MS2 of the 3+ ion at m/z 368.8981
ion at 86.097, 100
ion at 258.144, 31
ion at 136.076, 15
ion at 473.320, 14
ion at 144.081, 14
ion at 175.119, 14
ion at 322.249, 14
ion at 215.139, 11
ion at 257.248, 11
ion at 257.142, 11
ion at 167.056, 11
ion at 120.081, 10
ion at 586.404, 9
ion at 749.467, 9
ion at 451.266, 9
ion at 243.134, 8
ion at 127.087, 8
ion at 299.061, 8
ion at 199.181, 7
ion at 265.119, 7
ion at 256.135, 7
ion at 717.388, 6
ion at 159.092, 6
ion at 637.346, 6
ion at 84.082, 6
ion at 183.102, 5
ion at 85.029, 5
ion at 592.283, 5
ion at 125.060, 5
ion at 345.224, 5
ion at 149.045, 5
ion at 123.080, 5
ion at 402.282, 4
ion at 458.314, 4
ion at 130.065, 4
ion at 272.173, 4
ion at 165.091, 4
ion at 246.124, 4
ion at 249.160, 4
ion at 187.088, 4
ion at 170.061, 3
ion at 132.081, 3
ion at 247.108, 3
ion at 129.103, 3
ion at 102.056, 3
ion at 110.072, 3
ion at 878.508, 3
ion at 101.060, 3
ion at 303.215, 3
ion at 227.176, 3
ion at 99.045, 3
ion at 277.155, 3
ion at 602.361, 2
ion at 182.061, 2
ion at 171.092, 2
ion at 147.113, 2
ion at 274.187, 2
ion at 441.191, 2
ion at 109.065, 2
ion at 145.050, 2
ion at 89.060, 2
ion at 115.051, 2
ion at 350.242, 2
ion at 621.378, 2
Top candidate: ILEYLAVRK
Match probability: 99%
Lower-ranked matches: none
Chemical formula: C52H89N13O13; Intensity explained: 38%; Backbone bonds with an ion: 7 of 8; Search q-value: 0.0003; Source protein: Lon protease (lon, A0A0K2GGH6); Precursor neutral mass: 1103.672 Da; Residues the ladder does not order: none
Peak assignments: imm. K-NH3 (84.082) | imm. L/I (86.097) | imm. E (102.056) | y(1)-H2O (129.103) | imm. Y (136.076) | y(1) (147.113) | a(2) (199.181) | b(2) (227.176) | y(2) (303.215) | y(3) (402.282) | y(4) (473.320) | y(5) (586.404) | y(6) (749.467) | y(7) (878.508)

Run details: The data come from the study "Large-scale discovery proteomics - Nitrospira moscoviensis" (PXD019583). The sample was taken from Nitrospira moscoviensis. Conditions of this sample: strain: M-1; genome: NZ_CP011801.1; material: cells; medium: NOB mineral salts medium with nitrite; setting: membrane bioreactor, steady state; extract: membrane protein fraction (DDM solubilised). Proteins were digested with trypsin. Acquired on Q Exactive.